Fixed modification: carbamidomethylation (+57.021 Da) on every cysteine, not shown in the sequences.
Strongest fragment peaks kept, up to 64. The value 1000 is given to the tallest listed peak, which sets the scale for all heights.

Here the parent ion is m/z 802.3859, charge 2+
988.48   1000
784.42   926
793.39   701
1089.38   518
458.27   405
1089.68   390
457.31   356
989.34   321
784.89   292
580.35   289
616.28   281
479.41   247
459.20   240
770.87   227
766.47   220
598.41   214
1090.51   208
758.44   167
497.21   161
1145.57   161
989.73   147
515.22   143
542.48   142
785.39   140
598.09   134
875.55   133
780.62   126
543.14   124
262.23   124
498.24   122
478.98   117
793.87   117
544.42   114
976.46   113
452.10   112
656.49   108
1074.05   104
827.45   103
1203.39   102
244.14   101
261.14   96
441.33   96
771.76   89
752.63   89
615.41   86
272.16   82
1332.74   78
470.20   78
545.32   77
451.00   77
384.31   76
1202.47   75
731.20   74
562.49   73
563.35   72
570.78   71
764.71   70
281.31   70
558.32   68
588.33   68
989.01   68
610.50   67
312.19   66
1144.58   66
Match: AAASTLTPM[Oxidation]EASGGAPR
Probability correct: 99%
Modified residues: oxidation on M9 | Monoisotopic mass: 1602.7672 Da | Bonds covered: 8 of 16 | Species: Prymnesium parvum | Measured neutral mass: 1602.757 Da | Order not fixed by the main ion series: A3-T5, P8-E10, G13-A15, P16-R17
Marked peaks:
272.16 y(2)
457.31 y(5)
544.42 y(6)
615.41 y(7)
988.48 y(10)
1089.38 y(11)
1202.47 y(12)
731.20 y(15)(2+)
515.22 b(6)
616.28 b(7)
1332.74 b(15)
384.31 b(5)-18
497.21 b(6)-18
598.41 b(7)-18
588.33 a(7)
793.39 precursor-18(2+)

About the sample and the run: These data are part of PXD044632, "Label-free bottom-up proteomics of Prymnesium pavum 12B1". Biological source: Prymnesium parvum. Sample details: strain: 12B1; material: lyophilized cell pellet; extract: tryptic peptides (urea/SDS lysate). The protease here was trypsin. Instrument used: Orbitrap Fusion. Fragmentation used: CID. Low-resolution MS/MS; allow 0.5 m/z on fragment masses.